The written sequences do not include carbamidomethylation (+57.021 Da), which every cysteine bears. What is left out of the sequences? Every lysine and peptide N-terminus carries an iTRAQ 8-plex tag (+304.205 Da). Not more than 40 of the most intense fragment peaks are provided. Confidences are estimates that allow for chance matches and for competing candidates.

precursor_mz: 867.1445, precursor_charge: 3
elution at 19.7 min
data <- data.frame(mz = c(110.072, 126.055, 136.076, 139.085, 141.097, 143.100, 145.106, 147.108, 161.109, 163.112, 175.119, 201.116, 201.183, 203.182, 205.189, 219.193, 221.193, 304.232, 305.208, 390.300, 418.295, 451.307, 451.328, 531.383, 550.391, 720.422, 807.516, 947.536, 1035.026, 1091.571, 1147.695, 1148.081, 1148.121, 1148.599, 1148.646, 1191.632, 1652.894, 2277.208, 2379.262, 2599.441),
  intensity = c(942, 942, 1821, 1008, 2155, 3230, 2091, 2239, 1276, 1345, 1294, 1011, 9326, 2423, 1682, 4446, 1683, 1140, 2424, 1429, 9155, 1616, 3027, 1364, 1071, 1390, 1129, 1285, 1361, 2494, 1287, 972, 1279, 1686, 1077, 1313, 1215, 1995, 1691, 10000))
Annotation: 550.391 = y2 +VK, 807.516 = y5 +GSI, 1652.894 = y12, 1035.026 = y16++, 1091.571 = y17++ +L, 418.295 = b1 +I, 531.383 = b2 +L, 947.536 = b6, 390.300 = a1, 136.076 = immonium Y
Best hit: ILTEGEGYERPNEGSIVK
Match confidence: 0.90
Mods: only the fixed ones; Matched intensity: 25%; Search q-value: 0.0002; Measured neutral mass: 2598.412 Da; Order taken from the database: T3-E6, G7-E13, G14-I16, V17-K18

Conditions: The sample was prepared from Arachis hypogaea. The sample: run type: fraction series; material: shell; extract: high-pH reversed-phase peptide fraction; itraq channels: mixed treatment conditions. Peptides were generated by digestion with trypsin. The experiment used TripleTOF 5600 as its mass spectrometer.